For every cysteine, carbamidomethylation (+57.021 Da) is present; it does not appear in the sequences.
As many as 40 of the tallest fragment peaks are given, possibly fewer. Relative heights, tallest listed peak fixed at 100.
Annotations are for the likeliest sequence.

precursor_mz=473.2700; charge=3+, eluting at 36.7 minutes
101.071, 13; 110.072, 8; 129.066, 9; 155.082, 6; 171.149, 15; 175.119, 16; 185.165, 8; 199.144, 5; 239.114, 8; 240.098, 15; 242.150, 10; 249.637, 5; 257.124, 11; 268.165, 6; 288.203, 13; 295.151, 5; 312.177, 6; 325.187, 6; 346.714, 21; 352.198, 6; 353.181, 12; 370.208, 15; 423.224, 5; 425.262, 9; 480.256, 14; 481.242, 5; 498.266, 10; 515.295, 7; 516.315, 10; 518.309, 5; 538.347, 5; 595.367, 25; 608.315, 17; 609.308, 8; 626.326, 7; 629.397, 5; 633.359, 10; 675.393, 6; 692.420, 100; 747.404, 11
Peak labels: 101.071 (a1); 110.072 (immonium H); 155.082 (int. PG); 175.119 (y1); 239.114 (b2-H2O); 240.098 (b2-NH3); 242.150 (int. QL); 257.124 (b2); 268.165 (int. PGL); 295.151 (y2-NH3); 312.177 (y2); 325.187 (int. QVP); 346.714 (y6(2+)); 352.198 (b3-H2O); 353.181 (b3-NH3); 370.208 (b3); 425.262 (y3); 480.256 (b4-H2O); 481.242 (b4-NH3); 498.266 (b4); 518.309 (int. PGLLH); 538.347 (y4); 595.367 (y5); 608.315 (b5-H2O); 626.326 (b5); 675.393 (y6-NH3); 692.420 (y6)
Proposed sequence: QQLQQVPGLLHR with an M+1 precursor (leaning, 80%) or QQLQQ(+0.98)VPGLLHR (doubtful, 10%)

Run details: Sample origin: Homo sapiens. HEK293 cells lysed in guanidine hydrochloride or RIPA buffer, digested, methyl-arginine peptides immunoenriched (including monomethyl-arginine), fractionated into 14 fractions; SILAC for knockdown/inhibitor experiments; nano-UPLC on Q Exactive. Conditions of this sample: strain: HEK293; material: cells; extract: total proteome; method: SILAC labelling; fraction: 10. Proteins were proteolysed with trypsin. Fragmented using HCD.